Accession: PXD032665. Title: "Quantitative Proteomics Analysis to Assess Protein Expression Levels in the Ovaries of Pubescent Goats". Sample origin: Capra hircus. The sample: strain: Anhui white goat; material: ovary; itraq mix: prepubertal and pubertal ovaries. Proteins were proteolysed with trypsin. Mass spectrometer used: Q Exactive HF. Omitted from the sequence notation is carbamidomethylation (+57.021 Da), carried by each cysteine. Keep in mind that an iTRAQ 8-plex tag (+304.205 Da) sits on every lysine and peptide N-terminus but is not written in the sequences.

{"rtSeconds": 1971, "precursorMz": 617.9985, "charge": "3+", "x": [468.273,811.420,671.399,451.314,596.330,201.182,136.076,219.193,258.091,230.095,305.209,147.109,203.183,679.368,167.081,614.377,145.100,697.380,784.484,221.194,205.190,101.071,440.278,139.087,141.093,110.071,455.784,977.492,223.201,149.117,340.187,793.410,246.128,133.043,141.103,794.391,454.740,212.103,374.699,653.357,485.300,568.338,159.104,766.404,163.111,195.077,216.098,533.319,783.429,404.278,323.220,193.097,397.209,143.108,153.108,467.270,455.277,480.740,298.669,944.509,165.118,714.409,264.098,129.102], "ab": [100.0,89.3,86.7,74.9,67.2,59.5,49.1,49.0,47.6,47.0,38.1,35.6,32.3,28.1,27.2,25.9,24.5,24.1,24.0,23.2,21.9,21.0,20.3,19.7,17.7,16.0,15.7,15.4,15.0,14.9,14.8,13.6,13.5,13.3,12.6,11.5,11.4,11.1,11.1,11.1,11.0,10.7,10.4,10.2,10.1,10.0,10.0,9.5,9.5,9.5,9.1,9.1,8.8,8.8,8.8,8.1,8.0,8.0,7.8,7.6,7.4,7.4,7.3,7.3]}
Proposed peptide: YQTNPCIGYK (prob. 0.99)
PTMs: only the fixed ones
Calculated mass: 1850.9810 Da
Error: -4.0 ppm
Explained intensity: 57%
Cleavages seen: 9 of 9
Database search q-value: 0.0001
Fragment ions:
ion	m/z
immonium Q	101.071
immonium C(cam)	133.043
immonium Y	136.076
internal NP	212.103
internal TN	216.098
internal PC-28	230.095
internal PC	258.091
tag ion	305.209
a1	440.278
y1	451.314
b1	468.273
a2	568.338
b2	596.330
y2	614.377
y3	671.399
b3-18	679.368
b3	697.380
a4	783.429
y4	784.484
b4-18	793.410
b4-17	794.391
b4	811.420
y5	944.509